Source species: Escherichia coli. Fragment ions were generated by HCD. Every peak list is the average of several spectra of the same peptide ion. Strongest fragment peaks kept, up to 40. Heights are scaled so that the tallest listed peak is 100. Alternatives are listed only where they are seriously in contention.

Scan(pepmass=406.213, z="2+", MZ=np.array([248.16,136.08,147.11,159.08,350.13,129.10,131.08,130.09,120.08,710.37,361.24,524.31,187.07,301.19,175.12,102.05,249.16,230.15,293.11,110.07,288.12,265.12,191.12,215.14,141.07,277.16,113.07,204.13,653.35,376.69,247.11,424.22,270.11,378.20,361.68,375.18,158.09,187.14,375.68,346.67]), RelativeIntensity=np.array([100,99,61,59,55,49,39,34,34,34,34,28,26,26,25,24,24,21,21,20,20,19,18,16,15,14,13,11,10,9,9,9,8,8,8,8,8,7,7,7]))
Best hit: TGEYLTK (confident, 99%)
Modifications: none | Monoisotopic mass: 810.4123 Da | Matched intensity: 80% | Bond coverage: 6 of 6 | Protein match: Transcriptional regulatory protein CusR (cusR, P0ACZ8) | Location: 12-18 | Organism: Escherichia coli
Matched peaks: y1 (147.11); y2 (248.16); y3 (361.24); y4 (524.31); y5 (653.35); y6 (710.37); b2 (159.08); b3 (288.12); y1-18 (129.10); y1-17 (130.09); y2-18 (230.15); b2-18 (141.07); b3-18 (270.11); a2 (131.08); int. GE (187.07); int. LT-28 (187.14); int. LT (215.14); int. YL-28 (249.16); int. EY-28 (265.12); int. YL (277.16); int. EY (293.11); int. GEY (350.13); int. YLT (378.20); imm E (102.05); imm Y (136.08)